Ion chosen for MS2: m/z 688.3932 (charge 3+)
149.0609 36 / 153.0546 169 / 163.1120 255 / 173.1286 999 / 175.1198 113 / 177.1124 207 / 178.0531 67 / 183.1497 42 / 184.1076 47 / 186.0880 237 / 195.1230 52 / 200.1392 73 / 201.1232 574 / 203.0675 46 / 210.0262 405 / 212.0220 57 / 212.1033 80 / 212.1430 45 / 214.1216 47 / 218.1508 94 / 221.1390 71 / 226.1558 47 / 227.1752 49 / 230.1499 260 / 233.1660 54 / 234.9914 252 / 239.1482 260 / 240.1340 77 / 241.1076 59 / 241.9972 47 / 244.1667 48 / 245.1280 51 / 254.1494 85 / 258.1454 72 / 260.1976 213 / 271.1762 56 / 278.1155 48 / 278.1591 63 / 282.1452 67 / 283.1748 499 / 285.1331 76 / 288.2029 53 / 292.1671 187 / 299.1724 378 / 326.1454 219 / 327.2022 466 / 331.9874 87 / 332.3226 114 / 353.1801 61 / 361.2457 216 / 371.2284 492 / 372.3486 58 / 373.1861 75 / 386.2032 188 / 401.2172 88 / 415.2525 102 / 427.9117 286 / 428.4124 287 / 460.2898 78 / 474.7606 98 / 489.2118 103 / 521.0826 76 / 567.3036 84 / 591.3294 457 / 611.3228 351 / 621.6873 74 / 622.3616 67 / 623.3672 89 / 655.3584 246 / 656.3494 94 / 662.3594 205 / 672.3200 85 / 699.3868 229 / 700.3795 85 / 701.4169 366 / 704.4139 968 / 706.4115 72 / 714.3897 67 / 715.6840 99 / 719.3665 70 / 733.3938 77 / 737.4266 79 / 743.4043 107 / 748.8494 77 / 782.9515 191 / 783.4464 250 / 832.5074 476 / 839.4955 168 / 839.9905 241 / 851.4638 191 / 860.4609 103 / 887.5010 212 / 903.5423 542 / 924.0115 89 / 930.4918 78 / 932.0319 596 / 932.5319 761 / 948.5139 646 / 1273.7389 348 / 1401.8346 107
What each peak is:
| m/z | ion |
|---|---|
| 173.1286 | a2 |
| 704.4139 | y6 |
| 932.5319 | y16++ iso1 |
| 932.0319 | y16++ |
| 201.1232 | b2 |
| 903.5423 | y8 |
| 832.5074 | y7 |
| 591.3294 | y5 |
| 299.1724 | int GQL |
| 701.4169 | y12++ |
| 1273.7389 | y11 |
| 230.1499 | a3 |
| 783.4464 | y13++ iso1 |
| 839.9905 | y14++ iso1 |
| 662.3594 | b6 |
| 782.9515 | y13++ |
| 386.2032 | b4 |
| 839.4955 | y14++ |
| 175.1198 | y1 |
| 1401.8346 | y12 |
| 460.2898 | y4 |
| 240.1340 | b3-H2O |
| 621.6873 | y16+++ |
| 258.1454 | b3 |
| 271.1762 | y2-NH3 |
| 288.2029 | y2 |
What it could be:
1. TVGQLYKEQLAKLMATLR	very strong, 99%
Monoisotopic mass: 2062.1609 Da
Intensity explained: 46%
Protein: Myosin-9 (MYH9, P35579)
Position in protein: 645-662
Observed mass: 2062.158 Da
Order not fixed by the main ion series: T1-V2, E8-L10, A15-T16

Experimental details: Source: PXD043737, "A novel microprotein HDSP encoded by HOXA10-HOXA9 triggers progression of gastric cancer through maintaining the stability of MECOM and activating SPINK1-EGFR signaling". Sample from Homo sapiens. Protease for the digest: trypsin. Tandem mass spectra were obtained on Q Exactive HF by means of HCD fragmentation.